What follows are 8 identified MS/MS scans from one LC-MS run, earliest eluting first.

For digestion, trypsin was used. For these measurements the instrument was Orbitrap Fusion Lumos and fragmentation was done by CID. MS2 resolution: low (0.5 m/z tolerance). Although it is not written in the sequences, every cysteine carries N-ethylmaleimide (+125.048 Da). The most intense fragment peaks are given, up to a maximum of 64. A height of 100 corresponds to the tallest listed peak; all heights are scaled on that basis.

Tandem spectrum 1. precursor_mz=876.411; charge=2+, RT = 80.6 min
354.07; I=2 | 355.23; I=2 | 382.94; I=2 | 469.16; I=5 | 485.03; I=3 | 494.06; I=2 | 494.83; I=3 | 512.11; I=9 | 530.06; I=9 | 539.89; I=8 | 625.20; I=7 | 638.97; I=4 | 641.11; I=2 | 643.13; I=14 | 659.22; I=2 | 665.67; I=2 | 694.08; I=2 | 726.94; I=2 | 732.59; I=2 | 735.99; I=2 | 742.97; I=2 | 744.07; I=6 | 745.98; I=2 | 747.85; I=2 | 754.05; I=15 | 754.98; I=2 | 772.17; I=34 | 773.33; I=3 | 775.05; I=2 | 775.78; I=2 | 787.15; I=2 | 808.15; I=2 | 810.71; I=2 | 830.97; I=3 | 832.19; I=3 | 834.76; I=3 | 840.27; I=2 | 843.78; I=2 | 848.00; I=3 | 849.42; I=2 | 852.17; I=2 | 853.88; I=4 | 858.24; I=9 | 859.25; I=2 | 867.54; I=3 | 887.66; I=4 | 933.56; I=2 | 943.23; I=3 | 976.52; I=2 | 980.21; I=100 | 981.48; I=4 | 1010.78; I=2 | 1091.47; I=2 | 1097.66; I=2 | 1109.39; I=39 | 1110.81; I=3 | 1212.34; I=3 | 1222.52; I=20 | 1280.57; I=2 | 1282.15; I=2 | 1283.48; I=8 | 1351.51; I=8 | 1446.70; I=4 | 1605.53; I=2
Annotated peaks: 469.16 y3 +YMR; 539.89 y4 +A; 638.97 y5 +V; 754.05 y6 +D; 980.21 y8 +PE; 1109.39 y9 +E; 1222.52 y10 +L; 1351.51 y11 +E; 732.59 y12^2 +L; 530.06 b5; 643.13 b6 +L; 772.17 b7 +E; 1212.34 b11; 1283.48 b12 +A; 1091.47 y9-H2O; 512.11 b5-H2O; 625.20 b6-H2O; 754.98 y6 13C; 773.33 b7 13C
Possible sequences:
1. SAELELEPEDVAYMR (almost certain)
Theoretical neutral mass: 1750.8084 Da | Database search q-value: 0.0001

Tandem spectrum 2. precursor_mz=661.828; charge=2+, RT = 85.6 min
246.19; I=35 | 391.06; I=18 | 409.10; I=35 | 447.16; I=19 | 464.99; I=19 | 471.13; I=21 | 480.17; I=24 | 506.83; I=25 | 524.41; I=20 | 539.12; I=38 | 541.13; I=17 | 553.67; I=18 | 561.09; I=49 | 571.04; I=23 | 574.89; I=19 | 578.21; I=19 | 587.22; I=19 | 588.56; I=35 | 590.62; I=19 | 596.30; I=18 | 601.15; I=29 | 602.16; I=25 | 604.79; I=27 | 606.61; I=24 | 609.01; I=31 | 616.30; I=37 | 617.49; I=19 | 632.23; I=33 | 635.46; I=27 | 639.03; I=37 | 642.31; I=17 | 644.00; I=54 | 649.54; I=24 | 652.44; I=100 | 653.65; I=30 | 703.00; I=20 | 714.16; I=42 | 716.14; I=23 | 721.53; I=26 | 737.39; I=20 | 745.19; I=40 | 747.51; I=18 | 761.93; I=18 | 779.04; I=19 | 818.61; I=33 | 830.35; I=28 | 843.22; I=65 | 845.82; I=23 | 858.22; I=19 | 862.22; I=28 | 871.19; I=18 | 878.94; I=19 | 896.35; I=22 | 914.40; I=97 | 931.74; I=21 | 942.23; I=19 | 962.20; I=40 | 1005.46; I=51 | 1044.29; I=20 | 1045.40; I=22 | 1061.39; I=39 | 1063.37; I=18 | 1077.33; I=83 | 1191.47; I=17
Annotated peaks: 601.15 y4; 714.16 y5 +I; 843.22 y6 +E; 914.40 y7 +A; 1077.33 y8 +Y; 539.12 y8^2; 1191.47 y9 +N; 596.30 y9^2; 409.10 b3 +MNY; 480.17 b4 +A; 609.01 b5 +E; 1063.37 b8 +ICI; 896.35 y7-H2O; 391.06 b3-H2O; 1045.40 b8-H2O; 652.44 prec-H2O^2
Possible sequences:
1. MNYAEICIIK (almost certain)
Theoretical neutral mass: 1321.6410 Da | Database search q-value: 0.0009

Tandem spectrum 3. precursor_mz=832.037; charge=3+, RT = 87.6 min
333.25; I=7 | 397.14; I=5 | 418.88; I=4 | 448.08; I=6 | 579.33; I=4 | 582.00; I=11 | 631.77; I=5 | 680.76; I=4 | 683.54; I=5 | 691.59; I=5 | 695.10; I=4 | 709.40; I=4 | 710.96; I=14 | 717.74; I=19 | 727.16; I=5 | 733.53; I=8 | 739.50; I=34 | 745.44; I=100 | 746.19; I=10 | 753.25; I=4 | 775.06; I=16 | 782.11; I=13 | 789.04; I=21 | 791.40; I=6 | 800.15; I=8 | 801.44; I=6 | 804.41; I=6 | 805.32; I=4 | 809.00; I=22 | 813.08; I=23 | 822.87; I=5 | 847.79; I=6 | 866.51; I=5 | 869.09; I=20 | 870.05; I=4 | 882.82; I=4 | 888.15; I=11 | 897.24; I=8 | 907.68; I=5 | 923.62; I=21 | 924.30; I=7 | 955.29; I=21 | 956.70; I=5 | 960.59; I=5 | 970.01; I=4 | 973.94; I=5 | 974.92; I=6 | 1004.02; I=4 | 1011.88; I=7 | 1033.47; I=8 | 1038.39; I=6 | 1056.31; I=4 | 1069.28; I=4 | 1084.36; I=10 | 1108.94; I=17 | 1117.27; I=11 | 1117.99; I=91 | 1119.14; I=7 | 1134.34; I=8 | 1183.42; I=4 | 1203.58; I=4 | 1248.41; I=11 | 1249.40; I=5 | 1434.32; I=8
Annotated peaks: 418.88 y3 +PFR; 582.00 y4 +Y; 710.96 y5 +E; 782.11 y6 +A; 869.09 y7 +S; 1084.36 y9 +NT; 955.29 y15^2; 1011.88 y16^2 +I; 1069.28 y17^2 +D; 1117.99 y18^2 +P; 745.44 y18^3; 1183.42 y19^2 +M; 789.04 y19^3; 813.08 b14^2; 956.70 b17^2 +SAE; 1038.39 b18^2 +Y; 1108.94 y18-H2O^2; 739.50 y18-H2O^3; 870.05 y7 13C
Possible sequences:
1. AGMPDIDFDREYNTSAEYPFR (almost certain)
Theoretical neutral mass: 2493.0907 Da | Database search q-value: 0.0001

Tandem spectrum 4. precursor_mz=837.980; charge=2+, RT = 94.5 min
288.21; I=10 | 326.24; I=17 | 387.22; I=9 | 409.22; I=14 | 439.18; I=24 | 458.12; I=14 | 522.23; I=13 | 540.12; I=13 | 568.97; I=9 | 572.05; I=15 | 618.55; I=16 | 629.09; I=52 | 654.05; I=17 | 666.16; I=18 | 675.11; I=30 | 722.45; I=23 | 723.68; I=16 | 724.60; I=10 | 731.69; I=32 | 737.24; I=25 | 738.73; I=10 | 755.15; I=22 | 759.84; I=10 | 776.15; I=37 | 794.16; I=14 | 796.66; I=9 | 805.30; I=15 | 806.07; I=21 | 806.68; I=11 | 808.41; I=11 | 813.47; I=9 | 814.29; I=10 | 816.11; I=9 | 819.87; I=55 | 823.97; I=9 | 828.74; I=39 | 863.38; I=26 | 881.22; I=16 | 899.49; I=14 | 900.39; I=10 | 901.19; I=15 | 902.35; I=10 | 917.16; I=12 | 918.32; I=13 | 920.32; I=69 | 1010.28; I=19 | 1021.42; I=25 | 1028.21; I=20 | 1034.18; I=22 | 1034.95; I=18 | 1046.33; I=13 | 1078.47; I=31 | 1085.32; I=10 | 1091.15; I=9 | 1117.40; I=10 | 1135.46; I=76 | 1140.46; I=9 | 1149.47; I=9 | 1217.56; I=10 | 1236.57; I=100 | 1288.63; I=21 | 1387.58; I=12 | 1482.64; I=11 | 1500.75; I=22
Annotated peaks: 288.21 y2 +LR; 387.22 y3 +V; 458.12 y4 +A; 572.05 y5 +N; 629.09 y6 +G; 776.15 y7 +F; 863.38 y8 +S; 920.32 y9 +G; 1021.42 y10 +T; 1078.47 y11 +G; 1135.46 y12 +G; 1236.57 y13 +T; 675.11 y14^2 +I; 731.69 y15^2 +L; 326.24 b3 +VLL; 439.18 b4 +I; 540.12 b5 +T; 899.49 b10; 1046.33 b11 +F; 1217.56 b13 +GN; 1288.63 b14 +A; 1387.58 b15 +V; 1500.75 b16 +L; 1117.40 y12-H2O; 522.23 b5-H2O; 737.24 b8-H2O; 1482.64 b16-H2O; 828.74 prec-H2O^2; 900.39 b10 13C
Possible sequences:
1. VLLITGGTGSFGNAVLR (almost certain)
Theoretical neutral mass: 1673.9465 Da | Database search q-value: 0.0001

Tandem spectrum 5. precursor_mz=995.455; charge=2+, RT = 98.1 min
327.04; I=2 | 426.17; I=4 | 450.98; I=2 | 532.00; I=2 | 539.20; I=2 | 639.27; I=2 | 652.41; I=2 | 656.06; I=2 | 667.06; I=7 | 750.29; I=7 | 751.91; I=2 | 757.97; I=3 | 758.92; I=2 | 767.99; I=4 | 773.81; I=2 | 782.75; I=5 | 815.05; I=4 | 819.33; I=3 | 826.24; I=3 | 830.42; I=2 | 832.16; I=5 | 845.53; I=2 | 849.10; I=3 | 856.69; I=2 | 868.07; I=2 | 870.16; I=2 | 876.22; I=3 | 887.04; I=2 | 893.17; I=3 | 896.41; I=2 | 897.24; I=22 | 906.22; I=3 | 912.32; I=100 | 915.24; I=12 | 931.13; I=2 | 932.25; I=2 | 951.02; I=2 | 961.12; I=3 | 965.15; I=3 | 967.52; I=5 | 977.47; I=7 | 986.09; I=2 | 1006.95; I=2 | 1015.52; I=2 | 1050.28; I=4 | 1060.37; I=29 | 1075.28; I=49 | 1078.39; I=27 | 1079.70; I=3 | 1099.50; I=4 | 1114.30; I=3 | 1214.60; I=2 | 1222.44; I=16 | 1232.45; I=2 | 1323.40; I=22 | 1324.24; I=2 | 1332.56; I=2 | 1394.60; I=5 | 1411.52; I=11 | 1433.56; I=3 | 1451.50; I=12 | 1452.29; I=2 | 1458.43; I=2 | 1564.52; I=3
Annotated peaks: 532.00 y3 +CER; 757.97 y5 +PE; 815.05 y6 +G; 912.32 y7 +P; 1075.28 y8 +Y; 1222.44 y9 +F; 1323.40 y10 +T; 1394.60 y11 +A; 1451.50 y12 +G; 1564.52 y13 +L; 782.75 y13^2; 832.16 y14^2 +V; 426.17 b3 +YYV; 539.20 b4 +L; 667.06 b6 +GA; 915.24 b8 +TF; 1078.39 b9 +Y; 1232.45 b11 +PG; 1433.56 y12-H2O; 750.29 b7-H2O; 897.24 b8-H2O; 1060.37 b9-H2O; 639.27 a6; 1050.28 a9; 1324.24 y10 13C
Possible sequences:
1. YYVLGATFYPGPECER (almost certain)
Theoretical neutral mass: 1988.8979 Da | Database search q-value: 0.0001

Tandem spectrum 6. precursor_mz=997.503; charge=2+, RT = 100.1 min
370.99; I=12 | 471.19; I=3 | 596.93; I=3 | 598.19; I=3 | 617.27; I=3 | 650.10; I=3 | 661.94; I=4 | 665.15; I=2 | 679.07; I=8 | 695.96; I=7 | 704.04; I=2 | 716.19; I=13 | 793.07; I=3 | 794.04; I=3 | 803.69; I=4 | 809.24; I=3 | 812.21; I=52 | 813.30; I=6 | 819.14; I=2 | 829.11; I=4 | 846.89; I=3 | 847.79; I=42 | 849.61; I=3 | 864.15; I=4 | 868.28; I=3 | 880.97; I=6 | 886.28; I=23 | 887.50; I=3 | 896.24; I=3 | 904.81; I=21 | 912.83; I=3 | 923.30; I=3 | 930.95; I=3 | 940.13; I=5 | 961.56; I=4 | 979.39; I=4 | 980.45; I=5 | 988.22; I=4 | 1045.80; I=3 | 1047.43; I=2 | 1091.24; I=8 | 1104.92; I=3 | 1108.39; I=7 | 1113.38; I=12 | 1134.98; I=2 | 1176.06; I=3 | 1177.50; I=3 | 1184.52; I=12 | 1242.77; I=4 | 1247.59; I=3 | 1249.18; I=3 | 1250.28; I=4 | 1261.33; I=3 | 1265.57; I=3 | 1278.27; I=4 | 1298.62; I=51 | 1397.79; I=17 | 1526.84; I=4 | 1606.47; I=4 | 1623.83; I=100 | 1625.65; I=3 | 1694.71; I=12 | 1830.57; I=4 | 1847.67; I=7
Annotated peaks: 716.19 y5; 829.11 y6 +L; 886.28 y7 +G; 1113.38 y9 +NL; 1184.52 y10 +A; 1298.62 y11 +N; 1397.79 y12 +V; 1623.83 y14 +PE; 812.21 y14^2; 1694.71 y15 +A; 847.79 y15^2; 904.81 y16^2 +N; 370.99 b4; 596.93 b6 +PE; 1108.39 b11; 1847.67 b17; 471.19 y4-NH3; 868.28 y7-H2O; 679.07 b7-NH3; 793.07 b8-NH3; 864.15 b9-NH3; 1091.24 b11-NH3; 1261.33 b13-NH3; 1830.57 b17-NH3
Possible sequences:
1. NANAPEVNANLGLCELVK (almost certain)
Theoretical neutral mass: 1992.9939 Da | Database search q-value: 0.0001

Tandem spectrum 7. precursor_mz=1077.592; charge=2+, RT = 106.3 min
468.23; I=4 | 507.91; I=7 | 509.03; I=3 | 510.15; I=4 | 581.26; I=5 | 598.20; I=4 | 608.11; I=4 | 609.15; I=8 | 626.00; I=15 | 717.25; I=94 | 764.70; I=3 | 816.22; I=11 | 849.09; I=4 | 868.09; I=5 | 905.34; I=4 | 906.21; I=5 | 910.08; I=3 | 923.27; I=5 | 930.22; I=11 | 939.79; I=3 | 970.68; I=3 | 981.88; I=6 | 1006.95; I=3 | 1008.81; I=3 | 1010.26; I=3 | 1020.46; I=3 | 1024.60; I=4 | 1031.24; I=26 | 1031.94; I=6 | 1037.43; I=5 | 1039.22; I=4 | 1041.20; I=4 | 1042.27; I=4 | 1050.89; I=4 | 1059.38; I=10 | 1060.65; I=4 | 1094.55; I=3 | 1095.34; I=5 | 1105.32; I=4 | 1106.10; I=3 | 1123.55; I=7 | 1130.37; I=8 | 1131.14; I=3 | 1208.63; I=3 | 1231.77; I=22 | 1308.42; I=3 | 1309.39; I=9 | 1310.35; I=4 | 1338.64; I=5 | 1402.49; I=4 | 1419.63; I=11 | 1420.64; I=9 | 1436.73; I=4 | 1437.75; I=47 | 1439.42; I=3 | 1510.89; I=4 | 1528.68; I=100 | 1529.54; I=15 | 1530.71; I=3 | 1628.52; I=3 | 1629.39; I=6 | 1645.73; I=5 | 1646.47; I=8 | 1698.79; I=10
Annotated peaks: 717.25 y7; 816.22 y8 +V; 930.22 y9 +N; 1031.24 y10 +T; 1130.37 y11 +V; 1231.77 y12 +T; 1528.68 y15 +PSL; 1698.79 y17 +GL; 626.00 b6; 923.27 b9 +PSL; 1024.60 b10 +T; 1123.55 b11 +V; 1338.64 b13 +TN; 1437.75 b14 +V; 608.11 b6-H2O; 609.15 b6-NH3; 905.34 b9-H2O; 1419.63 b14-H2O; 598.20 a6; 1529.54 y15 13C
Possible sequences:
1. VNELGLPSLTVTNVPGSTLSR (almost certain)
Theoretical neutral mass: 2153.1692 Da | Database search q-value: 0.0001

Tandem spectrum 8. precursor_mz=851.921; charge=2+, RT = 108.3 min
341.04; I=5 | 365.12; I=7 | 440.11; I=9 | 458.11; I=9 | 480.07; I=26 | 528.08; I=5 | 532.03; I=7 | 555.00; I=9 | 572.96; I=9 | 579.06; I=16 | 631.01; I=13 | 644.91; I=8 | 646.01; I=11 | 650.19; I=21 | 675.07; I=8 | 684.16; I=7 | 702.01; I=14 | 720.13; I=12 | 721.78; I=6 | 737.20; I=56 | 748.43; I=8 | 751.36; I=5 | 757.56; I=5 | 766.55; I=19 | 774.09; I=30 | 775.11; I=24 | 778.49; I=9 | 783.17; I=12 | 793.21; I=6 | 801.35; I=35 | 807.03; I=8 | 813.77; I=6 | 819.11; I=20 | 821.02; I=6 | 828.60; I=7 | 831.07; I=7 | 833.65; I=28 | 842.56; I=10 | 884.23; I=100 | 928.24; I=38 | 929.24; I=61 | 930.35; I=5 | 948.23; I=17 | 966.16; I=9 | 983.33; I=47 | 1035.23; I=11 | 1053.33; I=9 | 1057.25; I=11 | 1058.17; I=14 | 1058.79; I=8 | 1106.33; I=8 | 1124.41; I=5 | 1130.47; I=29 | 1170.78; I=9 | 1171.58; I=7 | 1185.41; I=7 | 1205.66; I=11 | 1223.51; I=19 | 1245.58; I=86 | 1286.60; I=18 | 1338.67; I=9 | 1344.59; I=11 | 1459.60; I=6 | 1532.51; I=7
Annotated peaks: 365.12 y3 +MSK; 480.07 y4 +D; 579.06 y5 +V; 650.19 y6 +A; 737.20 y7 +S; 884.23 y8 +F; 983.33 y9 +V; 1130.47 y10 +F; 1245.58 y11 +D; 1344.59 y12 +V; 1532.51 y14 +ST; 458.11 b5; 572.96 b6 +D; 720.13 b7 +F; 819.11 b8 +V; 966.16 b9 +F; 1053.33 b10 +S; 1124.41 b11 +A; 1223.51 b12 +V; 1338.67 b13 +D; 793.21 y15-H2O^2; 341.04 b4-H2O; 440.11 b5-H2O; 555.00 b6-H2O; 801.35 b8-H2O; 948.23 b9-H2O; 1106.33 b11-H2O; 842.56 prec-H2O^2
Possible sequences:
1. VASTVDFVFSAVDMSK (almost certain)
Theoretical neutral mass: 1701.8284 Da | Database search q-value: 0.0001